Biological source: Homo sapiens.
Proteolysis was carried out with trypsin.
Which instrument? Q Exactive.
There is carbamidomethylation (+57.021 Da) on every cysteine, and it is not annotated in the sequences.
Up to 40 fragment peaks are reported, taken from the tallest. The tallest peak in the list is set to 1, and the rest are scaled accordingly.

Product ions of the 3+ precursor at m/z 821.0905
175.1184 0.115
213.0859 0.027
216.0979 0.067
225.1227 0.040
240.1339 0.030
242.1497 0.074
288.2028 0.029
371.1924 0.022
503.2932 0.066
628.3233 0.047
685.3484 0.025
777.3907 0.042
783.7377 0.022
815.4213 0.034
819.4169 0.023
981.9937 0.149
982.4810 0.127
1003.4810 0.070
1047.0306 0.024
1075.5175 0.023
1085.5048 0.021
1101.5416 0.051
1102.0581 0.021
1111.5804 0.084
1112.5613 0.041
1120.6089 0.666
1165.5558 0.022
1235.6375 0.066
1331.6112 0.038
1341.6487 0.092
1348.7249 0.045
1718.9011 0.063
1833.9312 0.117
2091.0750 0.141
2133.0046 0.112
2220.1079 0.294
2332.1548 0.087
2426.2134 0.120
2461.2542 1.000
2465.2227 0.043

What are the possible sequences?
LQEKEDLQELN[+0.9840]DRLAVYIDR
Chance of being right: 99%

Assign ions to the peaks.
175.1184: y_1, 503.2932: y_8^2, 1120.6089: y_9, 1235.6375: y_10, 1348.7249: y_11, 1718.9011: y_14, 1833.9312: y_15, 981.9937: y_16^2, 2091.0750: y_17, 2220.1079: y_18, 242.1497: b_2, 371.1924: b_3, 628.3233: b_5, 1341.6487: b_11, 225.1227: b_2-NH3, 815.4213: parent-NH3^3, 2461.2542: parent

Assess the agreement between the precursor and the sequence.
Error in ppm: 0.0 (calculated m/z 821.0905).